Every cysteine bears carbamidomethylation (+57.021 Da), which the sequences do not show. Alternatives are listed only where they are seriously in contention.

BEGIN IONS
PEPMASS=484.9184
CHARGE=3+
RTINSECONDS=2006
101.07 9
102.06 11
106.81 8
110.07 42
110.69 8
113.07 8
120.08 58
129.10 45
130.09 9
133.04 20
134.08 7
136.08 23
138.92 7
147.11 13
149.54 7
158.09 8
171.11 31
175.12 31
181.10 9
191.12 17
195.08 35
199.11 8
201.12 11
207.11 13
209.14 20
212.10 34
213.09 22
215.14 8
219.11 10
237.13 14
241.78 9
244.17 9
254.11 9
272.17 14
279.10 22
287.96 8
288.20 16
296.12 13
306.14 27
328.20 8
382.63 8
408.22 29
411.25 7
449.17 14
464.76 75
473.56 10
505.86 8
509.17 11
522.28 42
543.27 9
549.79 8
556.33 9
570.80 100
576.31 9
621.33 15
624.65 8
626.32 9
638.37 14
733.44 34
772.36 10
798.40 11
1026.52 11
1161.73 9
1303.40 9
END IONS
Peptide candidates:
  NPTPDLCVQRPR, secure, 99%
Mods: only the fixed ones
Precursor error: +2.1 ppm
Explained intensity: 42%
Bonds covered: 9 of 11
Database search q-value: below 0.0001
Protein match: L-threonine 3-dehydrogenase, mitochondrial (tdh, A0A8P4K1G0)
Protein positions: 182-193
Measured neutral mass: 1451.733 Da
Residues whose order the peaks leave open: N1-P2, Q9-R10
Interpreted peaks: 175.12 y1; 272.17 y2; 556.33 y4; 328.20 y5^2+; 408.22 y6^2+; 464.76 y7^2+; 522.28 y8^2+; 570.80 y9^2+; 621.33 y10^2+; 212.10 b2; 158.09 y1-NH3; 411.25 y3-NH3; 638.37 y5-NH3; 798.40 y6-NH3; 1026.52 y8-NH3; 195.08 b2-NH3; 296.12 b3-NH3; 101.07 immonium Q; 133.04 immonium C(cam)

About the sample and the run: Derived from Dicentrarchus labrax. Proteins were subjected to digestion with trypsin. What were the spectra measured on? Q Exactive.